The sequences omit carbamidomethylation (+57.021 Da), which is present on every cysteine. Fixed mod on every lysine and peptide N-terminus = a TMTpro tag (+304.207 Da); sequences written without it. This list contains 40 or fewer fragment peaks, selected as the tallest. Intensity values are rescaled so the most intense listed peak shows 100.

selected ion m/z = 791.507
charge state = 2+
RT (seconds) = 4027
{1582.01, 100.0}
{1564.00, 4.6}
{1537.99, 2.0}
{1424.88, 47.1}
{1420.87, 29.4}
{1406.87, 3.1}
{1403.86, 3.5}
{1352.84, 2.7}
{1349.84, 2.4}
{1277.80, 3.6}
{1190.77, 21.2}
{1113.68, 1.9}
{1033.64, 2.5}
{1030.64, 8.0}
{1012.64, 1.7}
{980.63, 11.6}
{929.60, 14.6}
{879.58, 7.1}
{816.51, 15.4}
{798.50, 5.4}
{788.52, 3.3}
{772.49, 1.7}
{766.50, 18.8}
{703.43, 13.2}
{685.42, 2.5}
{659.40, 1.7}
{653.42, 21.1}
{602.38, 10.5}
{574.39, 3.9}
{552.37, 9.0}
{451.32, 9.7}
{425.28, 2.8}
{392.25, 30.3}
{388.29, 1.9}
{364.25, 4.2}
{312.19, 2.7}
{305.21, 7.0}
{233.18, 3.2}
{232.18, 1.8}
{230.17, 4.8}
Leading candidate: SPITIITTK
Estimated confidence: secure, 99%
Explained intensity: 74% | Bond coverage: 7 of 8 | Source protein: Host cell factor 1 (Hcfc1, D3ZN95) | Residues: 794-802 | Protein's organism: Rattus norvegicus
Marked peaks: y1 (451.32), y2 (552.37), y3 (653.42), y4 (766.50), y5 (879.58), y6 (980.63), y8 (1190.77), b1 (392.25), b3 (602.38), b4 (703.43), b5 (816.51), b6 (929.60), b7 (1030.64), b4-H2O (685.42), b5-H2O (798.50), b7-H2O (1012.64), b8-H2O (1113.68), a1 (364.25), a3 (574.39), a5 (788.52), precursor (1582.01), int PIT (312.19), int PITI (425.28), tag ion (305.21)

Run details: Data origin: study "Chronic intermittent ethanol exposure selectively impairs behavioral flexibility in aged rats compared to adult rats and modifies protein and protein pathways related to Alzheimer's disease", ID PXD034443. The sample material stems from Rattus norvegicus. Recorded for this sample: material: hippocampus; time: aged (70 weeks old at start); tmt mix: ethanol gavage and water gavage rats; fraction: 16. Digestion was done with trypsin. The experiment used Q Exactive HF as its mass spectrometer.